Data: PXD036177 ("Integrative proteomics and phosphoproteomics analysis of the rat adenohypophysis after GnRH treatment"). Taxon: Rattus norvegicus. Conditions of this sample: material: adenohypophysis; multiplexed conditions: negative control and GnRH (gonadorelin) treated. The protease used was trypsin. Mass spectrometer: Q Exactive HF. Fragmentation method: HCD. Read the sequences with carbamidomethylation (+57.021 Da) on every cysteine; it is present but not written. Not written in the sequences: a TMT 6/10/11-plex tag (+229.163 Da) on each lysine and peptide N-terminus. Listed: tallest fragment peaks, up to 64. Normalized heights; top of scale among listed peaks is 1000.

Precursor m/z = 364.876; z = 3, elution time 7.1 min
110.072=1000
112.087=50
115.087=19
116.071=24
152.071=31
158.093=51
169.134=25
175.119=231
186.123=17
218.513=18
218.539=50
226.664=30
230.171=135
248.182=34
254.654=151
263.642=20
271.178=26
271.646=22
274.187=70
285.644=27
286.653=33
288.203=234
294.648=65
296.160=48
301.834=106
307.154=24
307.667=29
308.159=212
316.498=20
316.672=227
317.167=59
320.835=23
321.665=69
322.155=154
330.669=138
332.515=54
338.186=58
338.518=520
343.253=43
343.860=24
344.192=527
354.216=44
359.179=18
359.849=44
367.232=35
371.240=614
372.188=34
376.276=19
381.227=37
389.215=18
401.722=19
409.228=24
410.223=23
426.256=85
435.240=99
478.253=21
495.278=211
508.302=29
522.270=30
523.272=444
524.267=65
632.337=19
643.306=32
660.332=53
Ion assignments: y1+ = 175.119; y2+ = 274.187; y3+ = 389.215; y4++ = 263.642; y5++ = 307.154; b1+ = 343.253; b5++ = 410.223; y1-NH3+ = 158.093; y3-NH3+ = 372.188; imm(H) = 110.072; imm(R-NH3) = 112.087; whole tag = 230.171
Interpretation: LHSHDVR
Estimated probability: 99%
PTMs: only the fixed ones | Formula: C44[13C]4H78N15[15N]O13 | Calculated mass: 1091.6039 Da | Explained intensity: 25% | Backbone bonds with an ion: 6 of 6 | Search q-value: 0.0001 | Source protein: Stromal cell derived factor 2 (Sdf2, D4A4H5) | Species: Rattus norvegicus | Neutral mass: 1091.606 Da | Order taken from the database: none